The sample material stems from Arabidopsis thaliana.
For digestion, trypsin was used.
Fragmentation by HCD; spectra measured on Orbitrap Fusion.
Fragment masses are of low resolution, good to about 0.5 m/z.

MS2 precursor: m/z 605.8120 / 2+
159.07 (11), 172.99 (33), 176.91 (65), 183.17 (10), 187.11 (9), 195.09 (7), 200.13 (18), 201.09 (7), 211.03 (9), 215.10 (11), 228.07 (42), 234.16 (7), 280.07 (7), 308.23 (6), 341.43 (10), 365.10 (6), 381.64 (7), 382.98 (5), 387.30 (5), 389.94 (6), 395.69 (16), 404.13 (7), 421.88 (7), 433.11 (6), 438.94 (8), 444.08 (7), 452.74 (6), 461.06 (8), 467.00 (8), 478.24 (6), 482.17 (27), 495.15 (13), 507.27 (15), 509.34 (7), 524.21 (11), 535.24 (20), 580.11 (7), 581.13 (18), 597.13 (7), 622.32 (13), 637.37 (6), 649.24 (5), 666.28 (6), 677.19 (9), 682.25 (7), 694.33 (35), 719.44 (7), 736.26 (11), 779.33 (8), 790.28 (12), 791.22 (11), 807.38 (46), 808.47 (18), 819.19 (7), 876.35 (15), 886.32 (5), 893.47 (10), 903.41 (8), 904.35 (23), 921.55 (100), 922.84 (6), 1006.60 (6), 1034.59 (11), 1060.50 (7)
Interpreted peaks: 159.07 [y2-H2O], 176.91 [y2], 200.13 [a2], 211.03 [b2-NH3], 228.07 [b2], 404.13 [y4], 507.27 [a5], 535.24 [b5], 622.32 [b6], 719.44 [b7-NH3], 736.26 [b7], 779.33 [a8], 790.28 [b8-NH3], 807.38 [b8], 808.47 [b8+i], 903.41 [b9-H2O], 904.35 [b9-NH3], 921.55 [b9], 1006.60 [a10], 1034.59 [b10]
Likeliest peptide: LNIGHSNANITG
Estimated confidence: 99%
Error: -0.6 ppm
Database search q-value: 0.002
Observed mass: 1209.609 Da
Order not fixed by the main ion series: L1-N2, I3-H5, T11-G12